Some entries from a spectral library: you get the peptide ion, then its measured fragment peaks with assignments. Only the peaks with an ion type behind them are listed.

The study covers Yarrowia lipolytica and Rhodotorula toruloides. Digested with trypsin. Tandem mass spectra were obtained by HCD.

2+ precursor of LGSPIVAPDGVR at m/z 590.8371
(143.118,59) (a2)
(171.112,89) (b2)
(175.118,121) (y1)
(183.148,282) (PI-CO internal)
(185.090,64) (SP internal)
(185.164,64) (IV-CO internal)
(211.144,192) (PI internal)
(213.159,43) (IV internal)
(240.133,214) (b3-H2O)
(258.144,256) (b3)
(280.164,156) (SPI-H2O internal)
(298.177,55) (SPI internal)
(310.213,88) (PIV internal)
(331.208,191) (y3)
(381.250,74) (PIVA internal)
(450.270,62) (b5-H2O)
(462.268,457) (y9(2+))
(468.280,57) (b5)
(496.780,251) (y10-H2O(2+))
(505.787,76) (y10(2+))
(543.289,428) (y5)
(614.326,659) (y6)
(713.394,999) (y7)
(826.478,192) (y8)
ID confidence: 99%